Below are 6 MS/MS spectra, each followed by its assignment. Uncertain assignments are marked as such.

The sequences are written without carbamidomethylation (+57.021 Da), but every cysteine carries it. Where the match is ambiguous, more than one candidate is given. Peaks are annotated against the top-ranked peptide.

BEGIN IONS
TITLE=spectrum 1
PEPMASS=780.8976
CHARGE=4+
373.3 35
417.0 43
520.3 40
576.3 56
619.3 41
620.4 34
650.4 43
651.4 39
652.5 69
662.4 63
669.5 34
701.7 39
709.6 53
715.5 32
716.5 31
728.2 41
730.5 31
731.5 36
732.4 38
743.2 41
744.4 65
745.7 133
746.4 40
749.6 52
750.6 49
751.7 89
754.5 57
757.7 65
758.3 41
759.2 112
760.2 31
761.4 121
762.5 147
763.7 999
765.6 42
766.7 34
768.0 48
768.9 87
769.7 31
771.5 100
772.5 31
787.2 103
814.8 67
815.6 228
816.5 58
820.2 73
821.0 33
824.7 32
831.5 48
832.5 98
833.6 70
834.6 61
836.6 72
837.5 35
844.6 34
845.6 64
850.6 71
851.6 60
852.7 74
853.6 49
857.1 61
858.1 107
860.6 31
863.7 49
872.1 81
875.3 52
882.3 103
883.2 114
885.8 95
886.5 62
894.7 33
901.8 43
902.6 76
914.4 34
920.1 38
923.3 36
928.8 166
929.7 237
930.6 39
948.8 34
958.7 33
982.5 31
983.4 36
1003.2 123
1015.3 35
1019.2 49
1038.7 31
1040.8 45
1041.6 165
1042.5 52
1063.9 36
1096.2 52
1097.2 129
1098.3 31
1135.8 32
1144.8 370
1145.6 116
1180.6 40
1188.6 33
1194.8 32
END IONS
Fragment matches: nothing assigned
Potential peptides: unidentified

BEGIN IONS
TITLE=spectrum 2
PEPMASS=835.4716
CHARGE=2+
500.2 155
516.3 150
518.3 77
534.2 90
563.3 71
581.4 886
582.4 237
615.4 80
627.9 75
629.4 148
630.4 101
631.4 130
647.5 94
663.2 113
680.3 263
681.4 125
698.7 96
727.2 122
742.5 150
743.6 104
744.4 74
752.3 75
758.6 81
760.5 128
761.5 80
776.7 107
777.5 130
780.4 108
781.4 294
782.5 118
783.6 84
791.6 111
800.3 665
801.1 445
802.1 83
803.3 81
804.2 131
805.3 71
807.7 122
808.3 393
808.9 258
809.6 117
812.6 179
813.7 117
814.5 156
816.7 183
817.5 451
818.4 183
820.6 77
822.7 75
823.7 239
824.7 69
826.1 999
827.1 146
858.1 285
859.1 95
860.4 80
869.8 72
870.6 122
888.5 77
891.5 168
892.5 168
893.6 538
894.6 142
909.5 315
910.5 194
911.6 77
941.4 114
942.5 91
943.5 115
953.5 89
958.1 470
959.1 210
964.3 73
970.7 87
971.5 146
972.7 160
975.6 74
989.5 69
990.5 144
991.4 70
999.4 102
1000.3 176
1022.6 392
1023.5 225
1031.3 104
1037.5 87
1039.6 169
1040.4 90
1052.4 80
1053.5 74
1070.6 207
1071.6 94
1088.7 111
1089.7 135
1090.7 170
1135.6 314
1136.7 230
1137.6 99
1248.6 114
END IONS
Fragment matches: nothing assigned
Potential peptides: unidentified

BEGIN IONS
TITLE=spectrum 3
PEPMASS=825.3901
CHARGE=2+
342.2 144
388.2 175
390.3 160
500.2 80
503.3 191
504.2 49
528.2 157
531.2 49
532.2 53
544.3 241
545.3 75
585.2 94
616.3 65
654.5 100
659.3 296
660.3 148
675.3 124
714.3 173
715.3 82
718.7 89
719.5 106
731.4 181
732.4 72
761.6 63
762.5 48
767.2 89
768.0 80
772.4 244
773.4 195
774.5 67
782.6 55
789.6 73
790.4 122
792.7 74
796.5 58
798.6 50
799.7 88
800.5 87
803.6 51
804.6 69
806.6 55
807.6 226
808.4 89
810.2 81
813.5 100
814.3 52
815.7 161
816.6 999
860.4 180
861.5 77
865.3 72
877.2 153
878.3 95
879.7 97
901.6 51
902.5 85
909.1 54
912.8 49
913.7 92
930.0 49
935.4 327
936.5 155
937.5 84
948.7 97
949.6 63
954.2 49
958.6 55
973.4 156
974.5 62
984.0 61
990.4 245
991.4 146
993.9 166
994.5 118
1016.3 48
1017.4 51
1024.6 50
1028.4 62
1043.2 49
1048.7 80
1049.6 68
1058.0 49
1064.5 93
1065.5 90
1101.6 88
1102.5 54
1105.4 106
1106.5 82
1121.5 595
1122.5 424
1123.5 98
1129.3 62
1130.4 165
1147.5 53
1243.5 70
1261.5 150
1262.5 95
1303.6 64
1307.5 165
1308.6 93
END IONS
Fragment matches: nothing assigned
Potential peptides: no peptide assigned

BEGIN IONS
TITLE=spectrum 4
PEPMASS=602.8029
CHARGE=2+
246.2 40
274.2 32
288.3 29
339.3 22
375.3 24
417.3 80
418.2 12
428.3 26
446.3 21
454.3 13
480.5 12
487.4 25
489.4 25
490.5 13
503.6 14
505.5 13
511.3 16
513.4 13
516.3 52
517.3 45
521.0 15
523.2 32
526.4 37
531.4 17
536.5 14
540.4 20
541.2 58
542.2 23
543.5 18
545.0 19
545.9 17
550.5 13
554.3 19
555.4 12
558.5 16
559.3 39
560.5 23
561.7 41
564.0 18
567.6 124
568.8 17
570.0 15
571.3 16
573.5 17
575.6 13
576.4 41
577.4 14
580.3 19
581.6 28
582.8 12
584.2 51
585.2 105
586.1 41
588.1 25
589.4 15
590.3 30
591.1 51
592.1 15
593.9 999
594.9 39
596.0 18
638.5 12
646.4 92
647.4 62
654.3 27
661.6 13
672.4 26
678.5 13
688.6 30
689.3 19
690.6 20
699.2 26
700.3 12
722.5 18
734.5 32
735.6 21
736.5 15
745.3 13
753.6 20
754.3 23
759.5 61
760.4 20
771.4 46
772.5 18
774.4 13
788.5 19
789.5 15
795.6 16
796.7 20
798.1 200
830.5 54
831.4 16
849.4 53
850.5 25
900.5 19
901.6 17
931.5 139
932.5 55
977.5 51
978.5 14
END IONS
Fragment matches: 288.3 is y2 +IR, 417.3 is y3 +E, 516.3 is y4 +V, 734.5 is y6 +SM, 849.4 is y7 +D, 977.5 is y8 +Q, 339.3 is b3-17, 540.4 is b5-18, 541.2 is b5-17, 672.4 is b6-17, 771.4 is b7-17, 593.9 is prec-18^2, 418.2 is y3 isotope, 542.2 is b5-17 isotope, 772.5 is b7-17 isotope, 850.5 is y7 isotope, 978.5 is y8 isotope
Potential peptides: {"QVQDSMVEIR": "almost certain, 98%"}

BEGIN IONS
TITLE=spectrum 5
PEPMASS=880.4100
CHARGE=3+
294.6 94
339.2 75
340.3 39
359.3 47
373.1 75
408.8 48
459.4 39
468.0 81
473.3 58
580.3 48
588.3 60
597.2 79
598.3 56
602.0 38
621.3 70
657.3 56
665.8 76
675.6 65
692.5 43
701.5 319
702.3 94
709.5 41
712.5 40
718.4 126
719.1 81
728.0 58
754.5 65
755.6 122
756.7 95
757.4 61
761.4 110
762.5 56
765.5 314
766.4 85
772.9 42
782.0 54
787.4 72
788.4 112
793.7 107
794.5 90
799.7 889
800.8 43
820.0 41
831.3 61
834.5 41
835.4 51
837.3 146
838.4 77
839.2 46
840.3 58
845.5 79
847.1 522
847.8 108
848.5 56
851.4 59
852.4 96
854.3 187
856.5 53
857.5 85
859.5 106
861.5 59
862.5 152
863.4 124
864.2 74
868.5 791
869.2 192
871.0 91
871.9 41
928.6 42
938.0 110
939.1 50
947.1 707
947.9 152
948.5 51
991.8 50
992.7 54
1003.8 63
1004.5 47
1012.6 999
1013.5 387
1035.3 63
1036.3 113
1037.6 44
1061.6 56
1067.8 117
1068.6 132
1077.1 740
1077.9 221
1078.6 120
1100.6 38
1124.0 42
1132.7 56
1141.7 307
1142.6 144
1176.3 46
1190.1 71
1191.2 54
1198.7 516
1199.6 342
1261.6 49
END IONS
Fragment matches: nothing assigned
Potential peptides: none found

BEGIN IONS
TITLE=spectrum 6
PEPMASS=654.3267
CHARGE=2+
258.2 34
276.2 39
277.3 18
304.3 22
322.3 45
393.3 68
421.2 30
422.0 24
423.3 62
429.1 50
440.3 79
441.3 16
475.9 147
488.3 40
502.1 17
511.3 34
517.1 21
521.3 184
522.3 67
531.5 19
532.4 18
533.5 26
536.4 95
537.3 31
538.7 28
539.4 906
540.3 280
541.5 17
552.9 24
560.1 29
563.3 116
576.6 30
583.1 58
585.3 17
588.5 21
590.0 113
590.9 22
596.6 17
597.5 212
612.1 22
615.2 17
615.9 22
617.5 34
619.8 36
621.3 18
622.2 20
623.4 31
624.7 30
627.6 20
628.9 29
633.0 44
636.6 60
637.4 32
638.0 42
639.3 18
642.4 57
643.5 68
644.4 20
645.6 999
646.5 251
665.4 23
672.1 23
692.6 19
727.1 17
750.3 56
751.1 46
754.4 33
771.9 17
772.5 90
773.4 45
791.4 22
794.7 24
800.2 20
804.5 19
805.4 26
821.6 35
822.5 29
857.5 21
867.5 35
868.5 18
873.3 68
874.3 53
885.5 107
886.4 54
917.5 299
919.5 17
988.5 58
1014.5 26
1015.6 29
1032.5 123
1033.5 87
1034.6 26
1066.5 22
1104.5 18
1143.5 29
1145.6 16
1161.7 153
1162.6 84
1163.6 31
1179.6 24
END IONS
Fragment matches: 276.2 is y2 +EK, 423.3 is y3 +F, 536.4 is y4 +L, 665.4 is y5 +E, 475.9 is y7^2 +RE, 590.0 is y9^2 +LD, 643.5 is b5, 772.5 is b6 +E, 885.5 is b7 +L, 1032.5 is b8 +F, 1161.7 is b9 +E, 258.2 is y2-18, 754.4 is b6-18, 867.5 is b7-18, 1014.5 is b8-18, 1015.6 is b8-17, 645.6 is prec-18^2, 537.3 is y4 isotope, 644.4 is b5 isotope, 773.4 is b6 isotope, 886.4 is b7 isotope, 1033.5 is b8 isotope, 1162.6 is b9 isotope
Potential peptides: {"ELDREELFEK": "almost certain, 99%"}

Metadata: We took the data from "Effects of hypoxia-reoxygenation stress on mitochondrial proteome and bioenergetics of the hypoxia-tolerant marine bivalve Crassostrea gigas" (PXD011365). organism=Magallana gigas. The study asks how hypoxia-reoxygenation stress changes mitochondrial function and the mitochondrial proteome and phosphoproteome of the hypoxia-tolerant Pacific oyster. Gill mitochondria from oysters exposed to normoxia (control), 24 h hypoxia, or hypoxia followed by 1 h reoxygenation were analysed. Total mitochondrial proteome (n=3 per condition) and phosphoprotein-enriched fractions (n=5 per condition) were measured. Peptides were generated by digestion with trypsin. The fragment scans are low resolution (about ±0.5 m/z).